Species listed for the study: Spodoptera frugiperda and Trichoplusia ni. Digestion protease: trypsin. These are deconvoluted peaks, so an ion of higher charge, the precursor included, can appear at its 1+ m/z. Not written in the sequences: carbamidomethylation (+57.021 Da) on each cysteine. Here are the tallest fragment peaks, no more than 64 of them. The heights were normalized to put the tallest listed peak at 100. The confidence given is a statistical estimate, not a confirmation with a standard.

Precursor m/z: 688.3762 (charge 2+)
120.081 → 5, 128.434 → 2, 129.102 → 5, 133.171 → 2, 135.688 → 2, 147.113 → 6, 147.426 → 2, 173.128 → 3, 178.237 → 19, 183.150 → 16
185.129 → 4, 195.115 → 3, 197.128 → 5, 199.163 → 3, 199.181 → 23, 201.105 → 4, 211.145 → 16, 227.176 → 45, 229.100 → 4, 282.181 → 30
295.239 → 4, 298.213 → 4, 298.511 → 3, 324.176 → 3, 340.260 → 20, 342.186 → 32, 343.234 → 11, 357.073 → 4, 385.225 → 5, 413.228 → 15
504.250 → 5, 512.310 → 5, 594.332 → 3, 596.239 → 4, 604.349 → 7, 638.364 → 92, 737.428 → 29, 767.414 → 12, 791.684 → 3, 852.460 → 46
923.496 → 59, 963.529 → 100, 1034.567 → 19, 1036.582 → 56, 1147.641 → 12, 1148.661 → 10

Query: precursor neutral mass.
1374.738 Da, found by subtracting 1.00728 from the m/z and multiplying the difference by 2.

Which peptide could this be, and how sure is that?
#1 MPLAPVYGGFPVK 99%

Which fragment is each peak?
120.08: Imm-F
129.10: y(1)-18
147.11: y(1)
201.11: a(2)
229.10: b(2)
282.18: int(PLA)
324.18: b(3)-18
342.19: b(3)
343.23: y(3)
385.23: a(4)
413.23: b(4)
604.35: y(6)
767.41: y(7)
963.53: y(9)
1034.57: y(10)
1147.64: y(11)

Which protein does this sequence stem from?
Transmembrane protein 68 isoform X1 (LOC118277333, A0A9R0ER28, Spodoptera frugiperda), residues 306 to 318 (other genes whose proteins hold it: 2).

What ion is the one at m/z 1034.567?
The m/z 1034.567 peak is y(10), meaning the last 10 residues (APVYGGFPVK), charge 1+.